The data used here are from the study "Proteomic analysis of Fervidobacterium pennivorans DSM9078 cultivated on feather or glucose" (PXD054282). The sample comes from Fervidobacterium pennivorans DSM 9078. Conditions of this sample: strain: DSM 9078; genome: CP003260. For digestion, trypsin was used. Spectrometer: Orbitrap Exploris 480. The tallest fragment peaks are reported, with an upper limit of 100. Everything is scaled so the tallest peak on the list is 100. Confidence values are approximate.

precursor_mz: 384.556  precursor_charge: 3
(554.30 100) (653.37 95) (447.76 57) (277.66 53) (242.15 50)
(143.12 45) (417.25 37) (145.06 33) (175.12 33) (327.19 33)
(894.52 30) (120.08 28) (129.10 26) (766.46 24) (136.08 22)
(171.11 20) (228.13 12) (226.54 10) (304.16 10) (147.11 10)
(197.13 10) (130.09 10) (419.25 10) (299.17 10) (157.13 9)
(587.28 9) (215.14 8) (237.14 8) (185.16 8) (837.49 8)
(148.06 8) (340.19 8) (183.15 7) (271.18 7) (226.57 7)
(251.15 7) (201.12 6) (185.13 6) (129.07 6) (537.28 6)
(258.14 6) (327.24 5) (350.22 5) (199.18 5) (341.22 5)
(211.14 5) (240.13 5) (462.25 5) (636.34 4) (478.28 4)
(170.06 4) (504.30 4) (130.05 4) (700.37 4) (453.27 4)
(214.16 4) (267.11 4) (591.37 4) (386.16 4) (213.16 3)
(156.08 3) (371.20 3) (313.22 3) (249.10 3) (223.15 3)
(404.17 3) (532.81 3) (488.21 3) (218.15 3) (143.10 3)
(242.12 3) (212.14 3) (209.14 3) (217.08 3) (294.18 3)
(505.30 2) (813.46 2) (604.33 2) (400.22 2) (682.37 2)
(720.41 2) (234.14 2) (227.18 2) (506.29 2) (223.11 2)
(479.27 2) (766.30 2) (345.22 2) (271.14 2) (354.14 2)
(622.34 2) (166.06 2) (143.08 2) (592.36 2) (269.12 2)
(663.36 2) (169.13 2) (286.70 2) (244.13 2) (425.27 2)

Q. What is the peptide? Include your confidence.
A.
1. SGLGAIVHLER (firm)

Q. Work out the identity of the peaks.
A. 129.07: internal-GA, 143.12: internal-GL-CO, 145.06: b2, 157.13: internal-AI-CO, 171.11: internal-GL, 175.12: y1, 185.13: internal-AI, 185.16: internal-IV-CO, 209.14: internal-VH-CO, 213.16: internal-IV, 223.15: internal-HL-CO, 228.13: internal-GLG, 237.14: internal-VH, 240.13: b3-H2O, 242.15: internal-LGA, 251.15: internal-HL, 258.14: b3, 277.66: y4^2+, 299.17: internal-GLGA, 304.16: y2, 327.19: y5^2+, 341.22: internal-GAIV, 350.22: internal-IVH, 400.22: y3-NH3, 417.25: y3, 419.25: y7^2+, 447.76: y8^2+, 504.30: y9^2+, 532.81: y10^2+, 537.28: y4-NH3, 554.30: y4, 636.34: y5-NH3, 653.37: y5, 766.46: y6, 837.49: y7, 894.52: y8